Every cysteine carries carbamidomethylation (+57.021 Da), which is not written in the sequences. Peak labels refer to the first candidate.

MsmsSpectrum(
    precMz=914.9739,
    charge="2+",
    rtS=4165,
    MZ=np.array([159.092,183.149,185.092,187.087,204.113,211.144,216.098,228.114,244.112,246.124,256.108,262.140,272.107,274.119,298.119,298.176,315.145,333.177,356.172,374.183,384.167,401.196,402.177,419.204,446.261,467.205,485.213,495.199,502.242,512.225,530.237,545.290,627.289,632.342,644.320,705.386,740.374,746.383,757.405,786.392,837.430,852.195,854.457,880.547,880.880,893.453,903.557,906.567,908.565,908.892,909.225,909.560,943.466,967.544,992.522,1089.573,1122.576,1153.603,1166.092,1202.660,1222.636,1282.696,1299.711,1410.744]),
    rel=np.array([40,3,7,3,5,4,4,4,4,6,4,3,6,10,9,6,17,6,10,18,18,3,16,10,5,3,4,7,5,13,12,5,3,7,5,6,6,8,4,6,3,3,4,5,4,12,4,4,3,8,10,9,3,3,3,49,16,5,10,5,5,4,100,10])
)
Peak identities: 262.14 y2, 333.18 y3, 446.26 y4, 632.34 y5, 746.38 y6, 893.45 y7, 992.52 y8, 1089.57 y9, 545.29 y9^2, 1202.66 y10, 1299.71 y11, 216.10 b3, 402.18 b4, 530.24 b5, 627.29 b6, 740.37 b7, 837.43 b8, 1282.70 y11-NH3, 1410.74 y12-NH3, 705.39 y12-H2O^2, 384.17 b4-H2O, 512.23 b5-H2O, 374.18 a4, 502.24 a5, 183.15 int PL-CO, 211.14 int PL, 246.12 int SW-CO, 256.11 int SW-H2O, 274.12 int SW, 315.15 int WQ, 644.32 int PVFNW, 757.41 int PVFNWL, 159.09 immonium W
Putative peptide: AGSWQPLPVFNWLADK
Estimated confidence: secure
Could also be: none close
Elemental formula: C88H125N21O22
Mass error: +1.3 ppm
Matched intensity: 69%
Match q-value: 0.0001
From protein: Phosphoribosylformylglycinamidine cyclo-ligase (purM, Q55422)
Protein positions: 268-283
Neutral mass: 1827.933 Da
Order taken from the database: A1-S3, D15-K16

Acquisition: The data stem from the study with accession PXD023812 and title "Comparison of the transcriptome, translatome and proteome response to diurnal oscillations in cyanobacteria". This one is from Synechocystis sp. PCC 6803 substr. GT-I. Experimental condition: strain: PCC 6803 substrain GT-I; material: cells; medium: BG-11; setting: turbidostat photobioreactor, artificial day-night light regime, 7% CO2. Digestion was done with trypsin. Instrument: Q Exactive HF; fragmentation: HCD.